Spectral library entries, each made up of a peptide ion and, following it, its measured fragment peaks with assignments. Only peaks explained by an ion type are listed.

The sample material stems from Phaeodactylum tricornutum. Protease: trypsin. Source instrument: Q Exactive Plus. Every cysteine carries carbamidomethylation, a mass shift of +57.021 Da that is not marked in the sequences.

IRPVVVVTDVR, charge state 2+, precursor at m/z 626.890
112.086 2 Imm-R-NH3
158.092 5 y1-NH3
169.133 4 internal PV-CO
175.118 23 y1
197.128 7 internal PV
201.123 3 internal VT
253.165 27 b2-NH3
257.159 4 y2-NH3
270.191 13 b2
274.186 100 y2
296.195 3 internal PVV
395.265 2 internal PVVV
664.453 2 b6
787.468 2 y7
979.589 54 b9
983.583 22 y9
Estimated confidence: 99%

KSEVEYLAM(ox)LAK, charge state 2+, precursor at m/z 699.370
101.107 6 a1
102.055 13 Imm-E
129.102 100 y1-H2O
130.086 19 y1-NH3
136.075 55 Imm-Y
147.112 30 y1
198.122 6 b2-H2O
199.107 5 b2-NH3
200.139 6 y2-H2O
201.122 9 y2-NH3
216.133 8 b2
218.149 16 y2
327.165 5 b3-H2O
331.233 5 y3
345.176 5 b3
414.271 5 y4-CH4SO
478.271 5 y4
485.307 4 y5-CH4SO
549.304 8 y5
667.368 19 parent-CH4SO 2+
825.449 7 y7
849.431 5 b7
890.499 7 y8-CH4SO
920.467 9 b8
954.490 7 y8
1003.499 5 b9-CH4SO
1053.564 5 y9
1118.603 4 y10-CH4SO
1205.636 11 y11-CH4SO
1269.637 7 y11
Estimated confidence: 99%

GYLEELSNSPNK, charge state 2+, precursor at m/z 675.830
102.055 23 Imm-E
129.102 98 y1-H2O
130.086 24 y1-NH3
136.075 100 Imm-Y
147.112 38 y1
193.096 89 a2
221.091 59 b2
261.156 12 y2
334.175 17 b3
341.180 12 y3-NH3
358.207 50 y3
372.176 13 internal LEE
445.242 21 y4
559.281 14 y5
646.313 43 y6
759.396 31 y7
888.439 36 y8
999.471 14 y9-H2O
1017.482 41 y9
1130.568 11 y10
Estimated confidence: 99%

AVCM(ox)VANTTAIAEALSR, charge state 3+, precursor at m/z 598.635
133.042 9 Imm-C(cam)
143.117 40 a2
157.133 18 internal AI-CO
158.091 11 y1-NH3
171.112 18 b2
173.092 9 internal TA
173.128 9 internal LS-CO
175.118 39 y1
183.112 6 internal LS-H2O
185.128 13 internal AI
201.086 11 internal AE
201.122 13 internal LS
245.124 8 y2-NH3
262.149 11 y2
272.123 10 internal AEA
308.072 10 internal CM(ox)
331.142 10 b3
375.233 19 y3
407.139 12 internal VCM(ox)
432.191 5 internal M(ox)VAN
446.270 41 y4
478.175 16 b4
575.312 59 y5
577.241 14 b5
646.349 100 y6
734.330 9 a7
759.434 44 y7
762.321 6 b7
830.468 44 y8
931.516 10 y9
Estimated confidence: 99%